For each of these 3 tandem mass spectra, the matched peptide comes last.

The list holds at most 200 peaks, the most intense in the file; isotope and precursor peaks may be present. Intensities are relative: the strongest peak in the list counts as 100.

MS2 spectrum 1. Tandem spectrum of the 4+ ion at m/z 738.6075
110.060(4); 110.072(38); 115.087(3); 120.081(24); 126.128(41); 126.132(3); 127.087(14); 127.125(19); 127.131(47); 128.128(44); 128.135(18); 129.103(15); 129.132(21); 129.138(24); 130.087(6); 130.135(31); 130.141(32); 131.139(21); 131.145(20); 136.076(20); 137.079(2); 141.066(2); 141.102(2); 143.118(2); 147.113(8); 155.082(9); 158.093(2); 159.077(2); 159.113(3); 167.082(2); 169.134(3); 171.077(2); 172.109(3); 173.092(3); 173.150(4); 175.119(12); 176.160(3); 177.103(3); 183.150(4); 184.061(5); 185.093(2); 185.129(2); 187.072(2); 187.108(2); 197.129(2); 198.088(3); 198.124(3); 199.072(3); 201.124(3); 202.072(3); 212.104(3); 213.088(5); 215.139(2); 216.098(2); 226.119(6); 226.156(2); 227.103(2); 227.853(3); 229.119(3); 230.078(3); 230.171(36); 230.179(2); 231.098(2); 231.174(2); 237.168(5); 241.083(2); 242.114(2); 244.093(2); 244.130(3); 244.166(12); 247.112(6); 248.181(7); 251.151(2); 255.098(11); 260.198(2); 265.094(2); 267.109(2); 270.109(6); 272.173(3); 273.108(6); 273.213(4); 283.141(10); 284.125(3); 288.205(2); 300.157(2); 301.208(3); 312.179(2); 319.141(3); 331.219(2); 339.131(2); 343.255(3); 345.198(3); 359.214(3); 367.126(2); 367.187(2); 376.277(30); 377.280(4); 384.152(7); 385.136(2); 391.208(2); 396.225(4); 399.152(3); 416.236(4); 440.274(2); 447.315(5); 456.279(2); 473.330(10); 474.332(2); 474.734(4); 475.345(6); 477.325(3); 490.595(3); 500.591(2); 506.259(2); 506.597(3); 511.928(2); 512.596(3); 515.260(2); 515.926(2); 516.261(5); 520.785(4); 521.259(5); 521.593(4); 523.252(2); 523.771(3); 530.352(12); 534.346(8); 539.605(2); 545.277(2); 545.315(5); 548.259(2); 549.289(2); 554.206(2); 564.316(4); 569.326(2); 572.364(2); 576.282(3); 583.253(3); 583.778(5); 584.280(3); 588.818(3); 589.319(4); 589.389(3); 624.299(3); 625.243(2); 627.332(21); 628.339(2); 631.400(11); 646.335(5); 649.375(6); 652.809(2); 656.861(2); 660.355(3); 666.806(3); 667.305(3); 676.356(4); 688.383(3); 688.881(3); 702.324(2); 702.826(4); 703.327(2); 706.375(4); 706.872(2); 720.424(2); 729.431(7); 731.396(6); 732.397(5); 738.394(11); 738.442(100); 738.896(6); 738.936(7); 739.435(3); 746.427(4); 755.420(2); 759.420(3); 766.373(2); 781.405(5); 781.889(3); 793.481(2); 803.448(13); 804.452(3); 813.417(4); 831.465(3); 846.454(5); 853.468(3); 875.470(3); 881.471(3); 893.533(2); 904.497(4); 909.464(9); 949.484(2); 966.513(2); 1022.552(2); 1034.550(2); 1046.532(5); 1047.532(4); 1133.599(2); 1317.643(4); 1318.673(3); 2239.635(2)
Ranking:
#1 (+229.16)-GEPNPGQIYDNTGEPGEDGYTGPK(+229.16) at M+1 | 0.85
Peak annotations: 376.28 y_1, 473.33 y_2, 237.17 y_2++, 530.35 y_3, 631.40 y_4, 966.51 y_7, 416.24 b_2, 627.33 b_4, 781.41 b_6, 909.46 b_7, 1022.55 b_8, 949.48 y_7-NH3, 706.38 b_5-H2O, 881.47 a_7, 283.14 internal-PGQ, 284.13 internal-GEP, 396.23 internal-PGQI, 399.15 internal-PGED, 136.08 Imm-Y, 230.17 intact tag, 126.13 reporter, 126.13 reporter, 127.13 reporter, 127.13 reporter, 128.13 reporter, 128.14 reporter, 129.13 reporter, 129.14 reporter, 130.14 reporter, 130.14 reporter, 131.14 reporter, 131.15 reporter, 137.08 Imm-Y isotope, 231.17 intact tag isotope, 377.28 y_1 isotope, 474.33 y_2 isotope, 628.34 b_4 isotope

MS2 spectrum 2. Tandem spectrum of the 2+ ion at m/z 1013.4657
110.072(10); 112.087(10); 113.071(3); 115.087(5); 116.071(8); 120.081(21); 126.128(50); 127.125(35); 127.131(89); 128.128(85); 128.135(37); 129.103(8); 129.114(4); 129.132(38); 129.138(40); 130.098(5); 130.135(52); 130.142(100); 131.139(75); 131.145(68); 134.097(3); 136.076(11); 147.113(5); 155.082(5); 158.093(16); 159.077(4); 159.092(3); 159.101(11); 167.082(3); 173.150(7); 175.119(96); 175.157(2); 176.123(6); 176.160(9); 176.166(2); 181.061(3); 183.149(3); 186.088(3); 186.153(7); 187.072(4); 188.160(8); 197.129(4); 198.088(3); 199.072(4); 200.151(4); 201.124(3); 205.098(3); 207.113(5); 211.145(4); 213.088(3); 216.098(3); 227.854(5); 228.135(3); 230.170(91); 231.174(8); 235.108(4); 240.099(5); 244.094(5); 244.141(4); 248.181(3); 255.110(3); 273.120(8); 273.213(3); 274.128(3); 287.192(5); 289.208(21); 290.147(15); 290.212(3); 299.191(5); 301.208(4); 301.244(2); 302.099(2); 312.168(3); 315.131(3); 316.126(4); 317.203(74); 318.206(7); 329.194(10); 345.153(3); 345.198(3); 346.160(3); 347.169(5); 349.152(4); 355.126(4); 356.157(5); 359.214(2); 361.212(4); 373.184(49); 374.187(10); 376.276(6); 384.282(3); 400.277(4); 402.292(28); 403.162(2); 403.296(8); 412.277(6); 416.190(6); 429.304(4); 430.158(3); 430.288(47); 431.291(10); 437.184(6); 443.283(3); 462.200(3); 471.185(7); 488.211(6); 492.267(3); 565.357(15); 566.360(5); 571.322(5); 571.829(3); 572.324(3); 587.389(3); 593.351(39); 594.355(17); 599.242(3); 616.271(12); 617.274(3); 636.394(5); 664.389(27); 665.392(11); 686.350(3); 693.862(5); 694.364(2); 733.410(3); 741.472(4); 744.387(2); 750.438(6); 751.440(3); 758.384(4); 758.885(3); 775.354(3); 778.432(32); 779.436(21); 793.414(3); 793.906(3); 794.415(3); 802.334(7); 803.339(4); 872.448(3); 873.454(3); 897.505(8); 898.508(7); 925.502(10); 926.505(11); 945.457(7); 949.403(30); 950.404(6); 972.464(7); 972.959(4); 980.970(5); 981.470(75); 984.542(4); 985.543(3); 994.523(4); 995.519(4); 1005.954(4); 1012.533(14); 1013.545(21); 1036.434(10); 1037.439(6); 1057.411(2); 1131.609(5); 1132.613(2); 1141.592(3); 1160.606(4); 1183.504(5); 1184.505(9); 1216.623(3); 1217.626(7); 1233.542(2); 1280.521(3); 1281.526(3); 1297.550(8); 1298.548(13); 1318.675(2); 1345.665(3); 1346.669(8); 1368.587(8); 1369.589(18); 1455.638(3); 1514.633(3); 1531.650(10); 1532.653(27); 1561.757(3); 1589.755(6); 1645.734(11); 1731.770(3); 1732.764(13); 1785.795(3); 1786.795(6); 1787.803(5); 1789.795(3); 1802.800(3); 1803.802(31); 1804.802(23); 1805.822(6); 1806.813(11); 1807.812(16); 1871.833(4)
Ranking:
#1 (+229.16)-SIYANFSFGEQDM(+15.99)DR at M+1 | 0.99
Peak annotations: 175.12 y_1, 290.15 y_2, 437.18 y_3, 317.20 b_1, 430.29 b_2, 593.35 b_3, 664.39 b_4, 778.43 b_5, 925.50 b_6, 1216.62 b_9, 1345.67 b_10, 158.09 y_1-NH3, 273.12 y_2-NH3, 373.18 y_3-CH4SO, 488.21 y_4-CH4SO, 616.27 y_5-CH4SO, 802.33 y_7-CH4SO, 949.40 y_8-CH4SO, 1036.43 y_9-CH4SO, 1183.50 y_10-CH4SO, 1297.55 y_11-CH4SO, 1368.59 y_12-CH4SO, 1531.65 y_13-CH4SO, 412.28 b_2-H2O, 994.52 b_7-H2O, 1141.59 b_8-H2O, 289.21 a_1, 402.29 a_2, 565.36 a_3, 636.39 a_4, 750.44 a_5, 897.51 a_6, 980.97 precursor-CH4SO++, 315.13 internal-GEQ, 349.15 internal-YAN, 430.16 internal-GEQD, 462.20 internal-FGEQ, 112.09 Imm-R-NH3, 120.08 Imm-F, 129.11 Imm-R, 136.08 Imm-Y, 230.17 intact tag, 126.13 reporter, 127.13 reporter, 127.13 reporter, 128.13 reporter, 128.14 reporter, 129.13 reporter, 129.14 reporter, 130.14 reporter, 130.14 reporter, 131.14 reporter, 131.15 reporter, 176.12 y_1 isotope, 231.17 intact tag isotope, 290.21 a_1 isotope, 318.21 b_1 isotope, 374.19 y_3-CH4SO isotope, 403.30 a_2 isotope, 431.29 b_2 isotope, 566.36 a_3 isotope, 594.36 b_3 isotope, 617.27 y_5-CH4SO isotope, 665.39 b_4 isotope, 751.44 a_5 isotope, 779.44 b_5 isotope, 803.34 y_7-CH4SO isotope, 898.51 a_6 isotope, 926.51 b_6 isotope, 950.40 y_8-CH4SO isotope, 981.47 precursor-CH4SO++ isotope, 995.52 b_7-H2O isotope, 1037.44 y_9-CH4SO isotope, 1184.51 y_10-CH4SO isotope, 1217.63 b_9 isotope, 1298.55 y_11-CH4SO isotope, 1346.67 b_10 isotope, 1369.59 y_12-CH4SO isotope, 1532.65 y_13-CH4SO isotope

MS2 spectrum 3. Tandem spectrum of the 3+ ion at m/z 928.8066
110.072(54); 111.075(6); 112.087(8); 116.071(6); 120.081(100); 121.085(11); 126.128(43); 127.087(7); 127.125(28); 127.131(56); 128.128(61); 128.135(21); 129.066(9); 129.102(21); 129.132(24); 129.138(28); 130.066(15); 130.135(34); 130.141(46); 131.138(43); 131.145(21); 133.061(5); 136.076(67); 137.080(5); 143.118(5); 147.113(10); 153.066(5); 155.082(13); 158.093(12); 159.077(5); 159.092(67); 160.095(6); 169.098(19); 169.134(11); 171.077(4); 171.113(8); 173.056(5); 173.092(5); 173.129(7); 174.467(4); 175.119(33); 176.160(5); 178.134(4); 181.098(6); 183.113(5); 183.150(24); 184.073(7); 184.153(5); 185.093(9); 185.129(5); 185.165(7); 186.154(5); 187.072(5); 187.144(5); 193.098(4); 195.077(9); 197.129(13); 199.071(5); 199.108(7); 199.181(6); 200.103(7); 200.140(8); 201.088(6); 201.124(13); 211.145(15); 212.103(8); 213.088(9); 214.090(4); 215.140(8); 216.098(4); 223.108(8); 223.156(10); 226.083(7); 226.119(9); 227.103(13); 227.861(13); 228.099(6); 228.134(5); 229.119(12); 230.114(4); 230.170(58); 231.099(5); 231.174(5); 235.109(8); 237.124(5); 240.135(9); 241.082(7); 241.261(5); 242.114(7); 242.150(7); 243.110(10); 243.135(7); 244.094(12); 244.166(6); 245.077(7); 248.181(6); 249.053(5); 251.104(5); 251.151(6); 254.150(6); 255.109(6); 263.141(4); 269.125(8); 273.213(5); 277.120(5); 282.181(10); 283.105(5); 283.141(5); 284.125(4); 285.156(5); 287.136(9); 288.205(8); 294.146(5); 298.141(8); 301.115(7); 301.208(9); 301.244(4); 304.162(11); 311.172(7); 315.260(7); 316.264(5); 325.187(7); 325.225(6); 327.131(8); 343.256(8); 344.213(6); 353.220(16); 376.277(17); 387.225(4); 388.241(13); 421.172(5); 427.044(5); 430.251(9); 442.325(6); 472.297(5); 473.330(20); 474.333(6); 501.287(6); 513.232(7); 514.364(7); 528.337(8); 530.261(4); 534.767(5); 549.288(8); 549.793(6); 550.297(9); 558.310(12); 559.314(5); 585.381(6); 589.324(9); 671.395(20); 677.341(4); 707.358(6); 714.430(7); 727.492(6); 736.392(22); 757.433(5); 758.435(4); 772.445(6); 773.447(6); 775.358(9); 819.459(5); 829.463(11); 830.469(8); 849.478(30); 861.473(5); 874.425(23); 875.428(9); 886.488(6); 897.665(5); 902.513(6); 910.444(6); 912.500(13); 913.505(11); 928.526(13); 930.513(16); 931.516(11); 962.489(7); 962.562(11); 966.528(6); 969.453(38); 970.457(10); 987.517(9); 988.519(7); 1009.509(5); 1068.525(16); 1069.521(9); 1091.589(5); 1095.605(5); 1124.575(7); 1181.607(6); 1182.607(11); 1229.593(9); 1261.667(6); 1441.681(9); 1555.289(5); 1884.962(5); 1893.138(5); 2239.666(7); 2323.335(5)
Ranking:
#1 (+229.16)-DGFTGFDVLLTTYHIVGSTPEER at M+1 | 0.99
Peak annotations: 175.12 y_1, 304.16 y_2, 530.26 y_4, 775.36 y_7, 874.43 y_8, 987.52 y_9, 1124.58 y_10, 549.29 b_3, 707.36 b_5, 969.45 b_7, 1068.53 b_8, 1181.61 b_9, 158.09 y_1-NH3, 287.14 y_2-NH3, 513.23 y_4-NH3, 1182.61 y_21-H2O++, 421.17 internal-TGFD, 110.07 Imm-H, 112.09 Imm-R-NH3, 120.08 Imm-F, 136.08 Imm-Y, 230.17 intact tag, 126.13 reporter, 127.13 reporter, 127.13 reporter, 128.13 reporter, 128.14 reporter, 129.13 reporter, 129.14 reporter, 130.14 reporter, 130.14 reporter, 131.14 reporter, 131.15 reporter, 111.08 Imm-H isotope, 121.09 Imm-F isotope, 137.08 Imm-Y isotope, 231.17 intact tag isotope, 875.43 y_8 isotope, 970.46 b_7 isotope, 988.52 y_9 isotope, 1069.52 b_8 isotope

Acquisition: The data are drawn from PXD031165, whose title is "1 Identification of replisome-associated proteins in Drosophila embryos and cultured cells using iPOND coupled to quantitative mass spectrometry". The sample derives from Drosophila melanogaster. EdU pulse (about 10 min) or thymidine chase (30 min), formaldehyde fixation, click biotinylation, streptavidin capture; trypsin digestion, TMT10plex labelling, MudPIT LC-MS/MS on Exploris 480 (embryos) or Q Exactive HF (S2 cells), Proteome Discoverer search results. Sample details: extract: iPOND streptavidin pull-down of EdU-labelled nascent chromatin; multiplexed conditions: EdU pulse and thymidine chase replicates. Digest: trypsin. The data were collected using HCD fragmentation.